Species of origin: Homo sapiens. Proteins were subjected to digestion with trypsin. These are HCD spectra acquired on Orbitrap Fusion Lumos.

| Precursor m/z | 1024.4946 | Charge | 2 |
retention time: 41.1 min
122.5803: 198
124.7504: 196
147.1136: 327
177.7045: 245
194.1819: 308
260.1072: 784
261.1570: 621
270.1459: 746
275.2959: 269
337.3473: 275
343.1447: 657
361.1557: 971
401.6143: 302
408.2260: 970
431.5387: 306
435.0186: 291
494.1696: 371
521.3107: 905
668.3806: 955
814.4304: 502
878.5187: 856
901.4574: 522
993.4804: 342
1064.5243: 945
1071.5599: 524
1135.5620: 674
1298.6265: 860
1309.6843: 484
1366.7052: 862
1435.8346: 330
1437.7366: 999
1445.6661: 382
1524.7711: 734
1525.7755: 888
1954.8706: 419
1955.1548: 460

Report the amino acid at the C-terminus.
Lysine (K).

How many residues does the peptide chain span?
Length: 18 residues.

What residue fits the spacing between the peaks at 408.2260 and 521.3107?
The peaks are 113.0847 apart, matching leucine or isoleucine (L/I) with residue mass 113.0841.

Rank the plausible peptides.
VC[Carbamidomethyl]TYSAGTDTNPIFLFNK, 0.99

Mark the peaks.
147.1136: y_1
260.1072: b_2
261.1570: y_2
343.1447: b_3-H2O
361.1557: b_3
408.2260: y_3
521.3107: y_4
668.3806: y_5
878.5187: y_7
1309.6843: y_11
1366.7052: y_12
1437.7366: y_13
1524.7711: y_14
1525.7755: y_14 isotope
Probable co-eluting peptide: TEFNLM[Oxidation]YAYSPLNAM[Oxidation]PR (2+), giving y_7 814.4304, y_8 901.4574, y_9 1064.5243, y_10 1135.5620, y_11 1298.6265, y_12 1445.6661